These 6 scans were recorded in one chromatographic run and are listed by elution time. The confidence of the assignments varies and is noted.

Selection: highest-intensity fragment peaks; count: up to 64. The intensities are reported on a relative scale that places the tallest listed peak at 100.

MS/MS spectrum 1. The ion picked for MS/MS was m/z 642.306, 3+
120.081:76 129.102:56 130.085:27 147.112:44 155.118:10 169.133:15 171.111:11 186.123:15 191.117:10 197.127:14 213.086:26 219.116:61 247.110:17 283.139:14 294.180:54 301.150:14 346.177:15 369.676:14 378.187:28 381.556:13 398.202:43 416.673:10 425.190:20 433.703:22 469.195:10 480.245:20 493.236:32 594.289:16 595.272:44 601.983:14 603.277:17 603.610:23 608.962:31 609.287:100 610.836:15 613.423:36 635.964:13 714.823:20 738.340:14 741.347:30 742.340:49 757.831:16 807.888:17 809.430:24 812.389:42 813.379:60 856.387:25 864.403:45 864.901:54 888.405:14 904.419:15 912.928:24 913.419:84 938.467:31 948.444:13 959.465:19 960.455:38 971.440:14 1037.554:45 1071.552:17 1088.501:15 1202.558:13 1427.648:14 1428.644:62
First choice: VPDGKPENQFAFN[Deamidated]GEFK
Posterior probability: 0.98
Elemental formula: C88H125N21O28 | Matched intensity: 56% | Species: Homo sapiens | Neutral mass: 1923.896 Da | Order not shown by the fragments: D3-K5, P6-E7, G14-E15
Annotation: 120.081 imm F | 129.102 y1-H2O+ | 130.085 y1-NH3+ | 147.112 y1+ | 169.133 a2+ | 186.123 int GK | 197.127 b2+ | 213.086 int PD | 294.180 y2+ | 301.150 int DGK | 398.202 int PDGK | 480.245 y4+ | 595.272 y5+ | 609.287 y16+++ | 714.823 y12++ | 742.340 y6+ | 813.379 y7+ | 856.387 y15-NH3++ | 864.901 y15++ | 904.419 y16-H2O++ | 913.419 y16++ | 948.444 b9-NH3+ | 960.455 y8+ | 1088.501 y9+ | 1202.558 y10+ | 1427.648 b13-H2O+ | 1428.644 y12+

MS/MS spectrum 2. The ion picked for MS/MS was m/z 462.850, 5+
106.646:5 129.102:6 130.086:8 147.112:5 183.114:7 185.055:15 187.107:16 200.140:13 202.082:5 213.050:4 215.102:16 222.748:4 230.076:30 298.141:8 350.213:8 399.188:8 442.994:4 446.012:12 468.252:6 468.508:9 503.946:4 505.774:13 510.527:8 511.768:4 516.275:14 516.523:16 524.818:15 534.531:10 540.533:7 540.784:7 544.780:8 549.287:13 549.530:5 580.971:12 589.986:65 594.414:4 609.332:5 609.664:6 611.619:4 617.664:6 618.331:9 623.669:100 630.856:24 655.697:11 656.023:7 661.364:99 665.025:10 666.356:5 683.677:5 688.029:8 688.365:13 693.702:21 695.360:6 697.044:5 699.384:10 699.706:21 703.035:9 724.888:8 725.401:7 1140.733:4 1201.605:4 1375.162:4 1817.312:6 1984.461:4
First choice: VDNLTYRTSPDTLRRVFEK
Posterior probability: 0.90
Elemental formula: C101H164N30O32 | Matched intensity: 51% | Species: Homo sapiens | Neutral mass: 2309.214 Da | Order not shown by the fragments: V1-D2, Y6-R7, T8-S9, P10-D11, T12-E18
Annotation: 129.102 y1-H2O+ | 130.086 y1-NH3+ | 147.112 y1+ | 187.107 a2+ | 202.082 int DN-CO | 215.102 b2+ | 230.076 int DN | 350.213 y8+++ | 524.818 y8++ | 589.986 y14+++ | 623.669 y15+++ | 630.856 y10++ | 661.364 y16+++ | 699.384 y17+++ | 724.888 y12++

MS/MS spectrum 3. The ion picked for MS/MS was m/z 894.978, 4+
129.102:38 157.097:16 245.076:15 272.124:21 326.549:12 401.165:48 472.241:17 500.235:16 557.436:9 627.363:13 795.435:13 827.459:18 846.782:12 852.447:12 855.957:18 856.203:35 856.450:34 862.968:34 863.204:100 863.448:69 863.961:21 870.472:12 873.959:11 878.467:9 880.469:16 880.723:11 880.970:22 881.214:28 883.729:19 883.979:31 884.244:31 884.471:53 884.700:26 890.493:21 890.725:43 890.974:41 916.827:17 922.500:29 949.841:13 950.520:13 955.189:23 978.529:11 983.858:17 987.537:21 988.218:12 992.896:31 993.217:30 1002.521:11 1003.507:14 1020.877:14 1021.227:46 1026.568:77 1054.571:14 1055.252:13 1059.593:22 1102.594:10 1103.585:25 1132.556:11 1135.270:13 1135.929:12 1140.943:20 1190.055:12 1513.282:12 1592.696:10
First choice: GVDEVTIVNILTNRSNAQRQDIAFAYQRRTK
Posterior probability: 0.90
Elemental formula: C153H254N50O49 | Matched intensity: 46% | Species: Homo sapiens | Neutral mass: 3575.883 Da | Order not shown by the fragments: V8-N16, Q18-D21, I22-K31
Annotation: 129.102 a2+ | 157.097 b2+ | 272.124 b3+ | 401.165 b4+ | 472.241 a5+ | 500.235 b5+ | 627.363 y10++ | 795.435 b8-H2O+ | 855.957 y29++++ | 856.203 y29++++ isotope | 856.450 y29++++ 2nd isotope | 863.448 b16++ | 880.723 y30++++ | 880.970 y30++++ isotope | 881.214 y30++++ 2nd isotope | 890.493 parent-H2O++++ | 890.725 parent-NH3++++ | 890.974 y14++ | 955.189 y24+++ | 992.896 y25+++ | 1026.568 y26+++ | 1059.593 y27+++ | 1102.594 y28+++ | 1140.943 y29+++

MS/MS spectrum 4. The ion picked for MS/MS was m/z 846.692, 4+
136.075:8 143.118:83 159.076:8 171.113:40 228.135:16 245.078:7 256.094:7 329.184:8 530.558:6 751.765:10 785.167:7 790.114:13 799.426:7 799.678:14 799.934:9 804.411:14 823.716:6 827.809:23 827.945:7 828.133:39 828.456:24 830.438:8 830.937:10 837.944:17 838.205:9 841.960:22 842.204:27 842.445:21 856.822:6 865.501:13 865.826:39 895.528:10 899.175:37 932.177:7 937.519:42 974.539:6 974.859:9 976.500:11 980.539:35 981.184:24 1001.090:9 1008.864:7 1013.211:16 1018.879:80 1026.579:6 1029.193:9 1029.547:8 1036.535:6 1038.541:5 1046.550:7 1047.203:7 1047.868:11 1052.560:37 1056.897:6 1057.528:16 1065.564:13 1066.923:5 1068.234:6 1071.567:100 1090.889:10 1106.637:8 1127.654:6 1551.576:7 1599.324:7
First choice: GLGTDEDTIIDIITHRSNVQRQQIRQ[Deamidated]TFK
Posterior probability: 0.10
Other contenders: GLGTDEDTIIDIITHRSNVQRQ[Deamidated]QIRQTFK (confidence 0.10); GLGTDEDTIIDIITHRSNVQ[Deamidated]RQQIRQTFK (confidence 0.10); GLGTDEDTIIDIITHRSNVQRQQ[Deamidated]IRQTFK (confidence 0.10); none of these (confidence 0.60)
The fragments leave the site open.
Neutral mass: 3382.739 Da
Annotation under the best match: 143.118 a2+ | 171.113 b2+ | 228.135 b3+ | 329.184 b4+ | 828.133 y20+++ | 842.204 parent-H2O++++ | 842.445 parent-NH3++++ | 865.826 y21+++ | 976.500 b18++ | 1127.654 y18++

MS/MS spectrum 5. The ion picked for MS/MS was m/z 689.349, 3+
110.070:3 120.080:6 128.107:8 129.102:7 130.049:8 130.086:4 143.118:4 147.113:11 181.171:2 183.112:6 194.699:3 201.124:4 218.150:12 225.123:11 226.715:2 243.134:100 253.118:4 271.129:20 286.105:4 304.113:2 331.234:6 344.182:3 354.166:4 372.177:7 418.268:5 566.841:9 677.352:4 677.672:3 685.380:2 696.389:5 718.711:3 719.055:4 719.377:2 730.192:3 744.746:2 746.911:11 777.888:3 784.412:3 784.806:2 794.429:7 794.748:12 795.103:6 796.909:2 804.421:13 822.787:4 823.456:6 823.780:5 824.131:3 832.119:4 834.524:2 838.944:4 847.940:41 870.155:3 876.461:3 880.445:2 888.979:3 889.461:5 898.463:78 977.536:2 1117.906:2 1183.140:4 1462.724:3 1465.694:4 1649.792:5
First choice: [Acetyl]-DITSDTSGDFRNALLSLAK
Posterior probability: 0.99
Elemental formula: C88H144N24O33 | Matched intensity: 70% | Species: Homo sapiens | Neutral mass: 2065.025 Da | Order not shown by the fragments: D1-I2, S7-D9, F10-L15
Annotation: 120.080 imm F | 129.102 y1-H2O+ | 130.049 a1+ | 130.086 y1-NH3+ | 147.113 y1+ | 201.124 y2-NH3+ | 218.150 y2+ | 243.134 a2+ | 253.118 b2-H2O+ | 271.129 b2+ | 286.105 int TSD-H2O | 304.113 int TSD | 331.234 y3+ | 344.182 a3+ | 354.166 b3-H2O+ | 372.177 b3+ | 418.268 y4+ | 566.841 y10++ | 696.389 y13++ | 746.911 y14++ | 804.421 y15++ | 847.940 y16++ | 889.461 y17-H2O++ | 898.463 y17++

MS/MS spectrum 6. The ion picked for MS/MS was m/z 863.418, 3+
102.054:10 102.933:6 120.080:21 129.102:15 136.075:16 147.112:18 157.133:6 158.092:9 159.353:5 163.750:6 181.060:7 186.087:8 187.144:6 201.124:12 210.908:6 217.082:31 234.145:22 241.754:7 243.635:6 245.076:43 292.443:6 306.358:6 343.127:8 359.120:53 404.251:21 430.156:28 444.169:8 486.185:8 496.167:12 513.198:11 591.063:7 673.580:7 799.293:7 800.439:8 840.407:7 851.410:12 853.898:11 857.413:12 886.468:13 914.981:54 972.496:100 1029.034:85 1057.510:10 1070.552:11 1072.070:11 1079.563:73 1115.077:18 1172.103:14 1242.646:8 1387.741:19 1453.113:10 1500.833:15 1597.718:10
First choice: DENATLDGGDVLFTGREFFVGLSK at M+1
Posterior probability: 0.90
Elemental formula: C115H175N29O39 | Matched intensity: 77% | Species: Homo sapiens | Neutral mass: 2587.232 Da (M+1 peak) | Order not shown by the fragments: D1-E2, G9-D10, F13-V20, G21-L22
Annotation: 102.054 imm E | 120.080 imm F | 129.102 y1-H2O+ | 147.112 y1+ | 158.092 int NA-CO | 186.087 int NA | 201.124 int LS | 217.082 a2+ | 234.145 y2+ | 245.076 b2+ | 359.120 b3+ | 404.251 y4+ | 430.156 b4+ | 513.198 b5-H2O+ | 800.439 y14++ | 857.413 parent-NH3+++ | 886.468 y16++ | 914.981 y17++ | 972.496 y18++ | 1029.034 y19++ | 1070.552 y20-H2O++ | 1079.563 y20++ | 1115.077 y21++ | 1172.103 y22++ | 1387.741 y12+ | 1500.833 y13+

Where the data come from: The biological source of the sample is Homo sapiens. Proteins were digested with trypsin. These are HCD spectra.